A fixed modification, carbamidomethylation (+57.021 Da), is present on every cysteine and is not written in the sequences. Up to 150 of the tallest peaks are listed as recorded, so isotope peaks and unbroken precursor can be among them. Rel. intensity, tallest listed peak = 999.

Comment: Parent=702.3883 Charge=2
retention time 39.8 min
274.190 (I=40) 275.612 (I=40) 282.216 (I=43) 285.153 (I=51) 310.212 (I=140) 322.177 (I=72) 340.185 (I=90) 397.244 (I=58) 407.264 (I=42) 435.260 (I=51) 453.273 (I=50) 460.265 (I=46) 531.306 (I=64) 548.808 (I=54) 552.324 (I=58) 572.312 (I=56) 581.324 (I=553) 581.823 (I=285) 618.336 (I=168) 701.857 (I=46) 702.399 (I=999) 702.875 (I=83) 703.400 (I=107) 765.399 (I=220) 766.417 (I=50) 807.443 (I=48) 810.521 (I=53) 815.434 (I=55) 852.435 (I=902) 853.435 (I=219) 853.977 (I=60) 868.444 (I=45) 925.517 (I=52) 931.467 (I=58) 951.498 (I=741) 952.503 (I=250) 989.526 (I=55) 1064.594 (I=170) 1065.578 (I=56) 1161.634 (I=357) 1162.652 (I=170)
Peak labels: 274.19 [y2], 310.21 [PLV internal], 322.18 [b3-H2O], 340.19 [b3], 397.24 [PLVS internal], 435.26 [b4-H2O], 453.27 [b4], 460.27 [y3], 531.31 [y4], 572.31 [y10-H2O++], 581.32 [y10++], 581.82 [y10++ M+1], 618.34 [y5], 765.40 [y6], 852.44 [y7], 853.44 [y7 M+1], 951.50 [y8], 952.50 [y8 M+1], 1064.59 [y9], 1161.63 [y10]
Best match: ELPLVSFSAWVR - 99%
PTMs: none; Molecular formula: C67H102N16O17; Monoisotopic mass: 1402.7609 Da; Precursor error: +0.8 ppm; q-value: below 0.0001; From protein: Peptidase, M16 (Pitrilysin) family (MXAN_0792, Q1DE68)

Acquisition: This sample is of Myxococcus xanthus DK 1622 origin. Experimental condition: strain: DK1622 background; material: cells. Digestion was done with trypsin. Spectra were recorded on Orbitrap Exploris 480 using HCD fragmentation.